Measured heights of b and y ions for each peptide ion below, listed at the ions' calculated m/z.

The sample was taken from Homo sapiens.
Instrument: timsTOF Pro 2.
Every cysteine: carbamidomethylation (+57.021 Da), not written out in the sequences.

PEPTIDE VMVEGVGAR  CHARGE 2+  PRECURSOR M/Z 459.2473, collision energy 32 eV
<pre>
pic 402.246 / 999 (y4)
pic 459.267 / 829 (y5)
pic 516.249 / 511 (b5)
pic 588.310 / 704 (y6)
pic 687.378 / 329 (y7)
pic 818.419 / 534 (y8)
</pre>

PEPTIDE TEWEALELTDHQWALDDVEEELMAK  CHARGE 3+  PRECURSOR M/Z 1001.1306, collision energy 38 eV
<pre>
pic 349.190 / 698 (y3)
pic 417.177 / 603 (b3)
pic 546.219 / 613 (b4)
pic 617.257 / 217 (b5)
pic 720.360 / 292 (y6)
pic 727.333 / 537 (b12^2)
pic 730.341 / 481 (b6)
pic 820.373 / 490 (b13^2)
pic 838.895 / 264 (y14^2)
pic 849.402 / 858 (y7)
pic 855.892 / 726 (b14^2)
pic 859.383 / 584 (b7)
pic 912.434 / 622 (b15^2)
pic 948.471 / 575 (y8)
pic 964.938 / 273 (y16^2)
pic 969.947 / 792 (b16^2)
pic 972.467 / 622 (b8)
pic 1015.462 / 716 (y17^2)
pic 1027.461 / 659 (b17^2)
pic 1063.498 / 396 (y9)
pic 1073.515 / 999 (b9)
pic 1136.526 / 311 (y19^2)
pic 1141.516 / 669 (b19^2)
pic 1178.525 / 556 (y10)
pic 1193.068 / 613 (y20^2)
pic 1228.586 / 537 (y21^2)
pic 1270.559 / 415 (b21^2)
pic 1291.609 / 424 (y11)
pic 1293.107 / 490 (y22^2)
pic 1327.101 / 584 (b22^2)
pic 1362.646 / 490 (y12)
pic 1386.147 / 528 (y23^2)
pic 1453.659 / 698 (b12)
</pre>

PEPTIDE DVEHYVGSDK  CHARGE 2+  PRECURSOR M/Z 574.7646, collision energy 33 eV
<pre>
pic 349.172 / 75 (y3)
pic 406.193 / 591 (y4)
pic 481.204 / 999 (b4)
pic 505.262 / 408 (y5)
pic 644.267 / 691 (b5)
pic 668.325 / 391 (y6)
pic 743.336 / 441 (b6)
pic 805.384 / 583 (y7)
pic 887.389 / 108 (b8)
pic 934.427 / 283 (y8)
pic 1002.416 / 208 (b9)
pic 1033.495 / 475 (y9)
</pre>

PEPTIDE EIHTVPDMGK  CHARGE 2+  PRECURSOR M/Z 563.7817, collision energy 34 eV
<pre>
pic 335.175 / 432 (y3)
pic 481.241 / 999 (b4)
pic 547.254 / 774 (y5)
pic 580.309 / 783 (b5)
pic 646.323 / 342 (y6)
pic 747.371 / 387 (y7)
pic 884.429 / 477 (y8)
</pre>

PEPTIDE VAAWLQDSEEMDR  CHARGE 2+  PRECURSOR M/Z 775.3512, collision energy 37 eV
<pre>
pic 421.186 / 960 (y3)
pic 428.229 / 960 (b4)
pic 766.304 / 623 (y6)
pic 784.399 / 272 (b7)
pic 881.331 / 999 (y7)
pic 1009.389 / 779 (y8)
pic 1122.473 / 117 (y9)
</pre>

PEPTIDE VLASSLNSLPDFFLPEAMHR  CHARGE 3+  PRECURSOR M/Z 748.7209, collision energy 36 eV
<pre>
pic 284.197 / 133 (b3)
pic 312.178 / 230 (y2)
pic 370.679 / 347 (y6^2)
pic 371.229 / 234 (b4)
pic 427.221 / 159 (y7^2)
pic 443.218 / 230 (y3)
pic 514.255 / 250 (y4)
pic 574.289 / 354 (y9^2)
pic 643.298 / 39 (y5)
pic 680.329 / 292 (y11^2)
pic 685.388 / 334 (b7)
pic 740.351 / 999 (y6)
pic 772.420 / 136 (b8)
pic 780.387 / 36 (y13^2)
pic 853.435 / 165 (y7)
pic 885.504 / 214 (b9)
pic 980.983 / 269 (y17^2)
pic 1000.503 / 214 (y8)
pic 1016.501 / 292 (y18^2)
pic 1073.043 / 165 (y19^2)
pic 1097.584 / 36 (b11)
pic 1147.572 / 91 (y9)
pic 1244.652 / 208 (b12)
pic 1359.651 / 156 (y11)
pic 1673.810 / 62 (y14)
</pre>

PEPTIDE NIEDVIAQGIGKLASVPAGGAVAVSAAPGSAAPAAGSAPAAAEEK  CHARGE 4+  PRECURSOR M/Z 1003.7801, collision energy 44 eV
<pre>
pic 585.293 / 851 (y13^2)
pic 618.309 / 999 (y6)
pic 676.383 / 661 (b13^2)
pic 684.356 / 891 (b6)
pic 711.901 / 972 (b14^2)
pic 715.362 / 459 (y7)
pic 786.399 / 580 (y8)
pic 853.478 / 621 (b17^2)
pic 930.453 / 661 (y10)
pic 1169.580 / 918 (y13)
pic 1311.654 / 729 (y15)
pic 1398.686 / 918 (y16)
</pre>

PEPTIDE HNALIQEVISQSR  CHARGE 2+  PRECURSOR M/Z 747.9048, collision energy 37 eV
<pre>
pic 252.109 / 211 (b2)
pic 323.146 / 871 (b3)
pic 390.210 / 367 (y3)
pic 436.230 / 999 (b4)
pic 477.242 / 586 (y4)
pic 549.314 / 358 (b5)
pic 590.326 / 513 (y5)
pic 677.373 / 440 (b6)
pic 689.394 / 760 (y6)
pic 806.416 / 440 (b7)
pic 818.437 / 358 (y7)
pic 905.484 / 202 (b8)
pic 946.495 / 394 (y8)
pic 1018.568 / 367 (b9)
pic 1059.579 / 596 (y9)
pic 1105.600 / 174 (b10)
pic 1172.663 / 211 (y10)
pic 1243.700 / 422 (y11)
pic 1357.743 / 623 (y12)
</pre>

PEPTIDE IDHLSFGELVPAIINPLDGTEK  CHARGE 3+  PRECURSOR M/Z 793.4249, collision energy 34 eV
<pre>
pic 366.177 / 816 (b3)
pic 380.198 / 403 (y7^2)
pic 434.225 / 495 (y4)
pic 437.219 / 596 (y8^2)
pic 450.217 / 880 (b8^2)
pic 479.261 / 495 (b4)
pic 506.759 / 752 (b9^2)
pic 549.251 / 632 (y5)
pic 556.293 / 541 (b10^2)
pic 566.293 / 871 (b5)
pic 604.819 / 614 (b11^2)
pic 634.348 / 651 (y12^2)
pic 640.338 / 999 (b12^2)
pic 662.336 / 385 (y6)
pic 683.882 / 275 (y13^2)
pic 713.362 / 586 (b6)
pic 759.388 / 760 (y7)
pic 770.383 / 568 (b7)
pic 833.457 / 229 (y16^2)
pic 873.431 / 541 (y8)
pic 899.426 / 788 (b8)
pic 986.515 / 760 (y9)
pic 1012.510 / 944 (b9)
pic 1099.599 / 449 (y10)
pic 1111.578 / 660 (b10)
pic 1170.636 / 449 (y11)
pic 1267.689 / 752 (y12)
pic 1279.668 / 183 (b12)
pic 1392.752 / 183 (b13)
</pre>

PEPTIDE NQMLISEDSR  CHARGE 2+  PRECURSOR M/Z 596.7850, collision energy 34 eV
<pre>
pic 243.109 / 267 (b2)
pic 374.149 / 591 (b3)
pic 377.178 / 492 (y3)
pic 487.233 / 626 (b4)
pic 593.253 / 401 (y5)
pic 706.337 / 401 (y6)
pic 819.421 / 999 (y7)
pic 950.461 / 148 (y8)
</pre>

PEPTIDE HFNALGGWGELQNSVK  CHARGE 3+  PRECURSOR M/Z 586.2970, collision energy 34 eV
<pre>
pic 285.135 / 679 (b2)
pic 333.213 / 716 (y3)
pic 399.178 / 481 (b3)
pic 442.214 / 386 (b8^2)
pic 447.256 / 452 (y4)
pic 470.215 / 792 (b4)
pic 470.725 / 490 (b9^2)
pic 559.285 / 189 (y10^2)
pic 575.315 / 424 (y5)
pic 583.299 / 537 (b5)
pic 640.320 / 735 (b6)
pic 688.399 / 999 (y6)
pic 697.342 / 452 (b7)
pic 810.412 / 245 (y15^2)
pic 817.441 / 481 (y7)
pic 874.463 / 547 (y8)
pic 883.421 / 519 (b8)
pic 940.442 / 189 (b9)
pic 1060.542 / 189 (y9)
pic 1117.564 / 377 (y10)
</pre>

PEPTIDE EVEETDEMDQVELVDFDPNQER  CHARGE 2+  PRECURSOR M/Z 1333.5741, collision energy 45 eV
<pre>
pic 432.220 / 292 (y3)
pic 487.203 / 55 (b4)
pic 588.251 / 292 (b5)
pic 643.316 / 999 (y5)
pic 703.278 / 238 (b6)
pic 758.343 / 554 (y6)
pic 832.321 / 158 (b7)
pic 905.411 / 384 (y7)
pic 963.361 / 280 (b8)
pic 1020.438 / 853 (y8)
pic 1078.388 / 177 (b9)
pic 1119.506 / 414 (y9)
pic 1206.447 / 469 (b10)
pic 1232.591 / 128 (y10)
pic 1305.515 / 372 (b11)
pic 1361.633 / 213 (y11)
pic 1434.558 / 305 (b12)
pic 1460.702 / 183 (y12)
pic 1547.642 / 140 (b13)
pic 1646.710 / 445 (b14)
</pre>